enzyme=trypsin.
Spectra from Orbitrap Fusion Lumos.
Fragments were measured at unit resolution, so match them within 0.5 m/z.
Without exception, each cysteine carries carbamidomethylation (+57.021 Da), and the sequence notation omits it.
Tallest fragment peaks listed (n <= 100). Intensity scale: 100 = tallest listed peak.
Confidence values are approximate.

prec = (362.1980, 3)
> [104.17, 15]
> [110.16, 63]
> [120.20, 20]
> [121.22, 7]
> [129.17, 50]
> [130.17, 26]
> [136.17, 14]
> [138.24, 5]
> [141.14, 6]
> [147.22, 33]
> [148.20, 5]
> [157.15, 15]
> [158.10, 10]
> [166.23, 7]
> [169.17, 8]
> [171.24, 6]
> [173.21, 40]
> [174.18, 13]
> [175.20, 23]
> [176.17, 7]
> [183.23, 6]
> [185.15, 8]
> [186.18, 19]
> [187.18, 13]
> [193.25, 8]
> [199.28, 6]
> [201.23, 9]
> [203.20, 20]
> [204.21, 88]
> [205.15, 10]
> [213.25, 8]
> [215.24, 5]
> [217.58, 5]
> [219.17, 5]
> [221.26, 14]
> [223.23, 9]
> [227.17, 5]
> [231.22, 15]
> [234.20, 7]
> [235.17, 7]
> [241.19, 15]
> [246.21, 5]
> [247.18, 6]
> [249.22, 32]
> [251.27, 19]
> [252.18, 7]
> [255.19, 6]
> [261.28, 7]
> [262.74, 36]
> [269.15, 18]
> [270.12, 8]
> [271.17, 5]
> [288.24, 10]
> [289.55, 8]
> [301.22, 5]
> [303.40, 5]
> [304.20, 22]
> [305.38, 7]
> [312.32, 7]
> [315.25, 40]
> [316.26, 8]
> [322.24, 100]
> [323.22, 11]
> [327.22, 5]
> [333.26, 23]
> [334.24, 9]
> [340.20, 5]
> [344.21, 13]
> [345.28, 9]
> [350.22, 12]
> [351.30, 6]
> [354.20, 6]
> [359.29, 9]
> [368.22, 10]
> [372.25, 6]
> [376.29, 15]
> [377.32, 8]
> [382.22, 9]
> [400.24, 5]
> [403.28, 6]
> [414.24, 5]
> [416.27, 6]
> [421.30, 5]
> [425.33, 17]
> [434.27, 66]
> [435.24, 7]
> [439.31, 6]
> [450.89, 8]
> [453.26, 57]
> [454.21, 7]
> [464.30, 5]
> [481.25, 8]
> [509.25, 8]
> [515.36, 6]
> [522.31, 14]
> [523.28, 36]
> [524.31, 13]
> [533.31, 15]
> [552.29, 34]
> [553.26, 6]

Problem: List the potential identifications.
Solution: ALHMVVTEGK - 99%

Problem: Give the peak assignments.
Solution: {"M immonium": 104.17, "H immonium": 110.16, "y1-18": 129.17, "y1": 147.22, "a2": 157.15, "b2": 185.15, "y2-18": 186.18, "y2": 204.21, "b3-18": 304.20, "b3": 322.24, "y3": 333.26, "y7^2+": 382.22, "y4-18": 416.27, "y4": 434.27, "b4": 453.26, "b4 M+1": 454.21, "y5": 533.31, "b5": 552.29, "b5 M+1": 553.26}

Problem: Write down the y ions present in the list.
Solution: y1, y2, y3, y4, y5 and y7.